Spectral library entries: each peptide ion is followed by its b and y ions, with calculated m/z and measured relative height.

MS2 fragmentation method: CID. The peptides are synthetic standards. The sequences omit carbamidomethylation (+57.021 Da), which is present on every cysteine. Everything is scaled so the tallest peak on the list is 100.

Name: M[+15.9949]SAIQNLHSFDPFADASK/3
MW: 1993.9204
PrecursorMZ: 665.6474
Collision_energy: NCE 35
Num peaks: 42
234.145 1 y(2)
235.075 10 b(2)
246.127 1 y(5)(2+)
305.182 4 y(3)
306.112 9 b(3)
319.661 1 y(6)(2+)
368.187 8 y(7)(2+)
419.196 4 b(4)
420.209 2 y(4)
425.701 3 y(8)(2+)
456.224 2 b(8)(2+)
491.246 4 y(5)
499.740 3 b(9)(2+)
542.751 1 y(10)(2+)
547.254 2 b(5)
573.274 2 b(10)(2+)
611.280 26 y(11)(2+)
630.788 20 b(11)(2+)
638.314 30 y(6)
667.822 1 y(12)(2+)
679.314 1 b(12)(2+)
724.844 21 y(13)(2+)
735.367 43 y(7)
752.848 3 b(13)(2+)
774.381 2 b(7)
788.873 54 y(14)(2+)
845.415 100 y(15)(2+)
845.880 100 b(15)(2+)
850.394 11 y(8)
880.934 74 y(16)(2+)
881.399 74 b(16)(2+)
911.440 1 b(8)
924.450 24 y(17)(2+)
924.915 24 b(17)(2+)
997.463 5 y(9)
998.472 2 b(9)
1084.495 11 y(10)
1145.541 1 b(10)
1221.553 3 y(11)
1260.568 1 b(11)
1334.638 1 y(12)
1448.680 1 y(13)

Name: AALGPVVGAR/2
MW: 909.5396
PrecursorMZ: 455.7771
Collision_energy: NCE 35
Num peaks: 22
143.081 3 b(2)
175.119 1 y(1)
246.156 1 y(2)
251.161 1 y(5)(2+)
256.166 11 b(3)
299.687 22 y(6)(2+)
303.178 14 y(3)
313.187 23 b(4)
328.198 4 y(7)(2+)
384.740 100 y(8)(2+)
402.246 7 y(4)
410.240 1 b(5)
420.259 5 y(9)(2+)
501.314 1 y(5)
509.308 3 b(6)
598.367 59 y(6)
608.377 10 b(7)
655.389 57 y(7)
665.398 1 b(8)
736.435 1 b(9)
768.473 16 y(8)
839.510 1 y(9)

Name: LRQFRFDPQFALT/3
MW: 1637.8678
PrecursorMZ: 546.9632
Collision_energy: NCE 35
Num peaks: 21
233.150 4 y(2)
270.192 1 b(2)
304.187 1 y(3)
351.214 1 b(5)(2+)
398.251 1 b(3)
424.748 1 b(6)(2+)
451.255 1 y(4)
482.262 46 b(7)(2+)
530.788 1 b(8)(2+)
545.319 1 b(4)
579.314 1 y(5)
594.817 11 b(9)(2+)
621.319 1 y(10)(2+)
668.352 20 b(10)(2+)
676.366 1 y(6)
685.349 1 y(11)(2+)
701.421 1 b(5)
703.870 80 b(11)(2+)
760.412 100 b(12)(2+)
938.462 1 y(8)
963.516 1 b(7)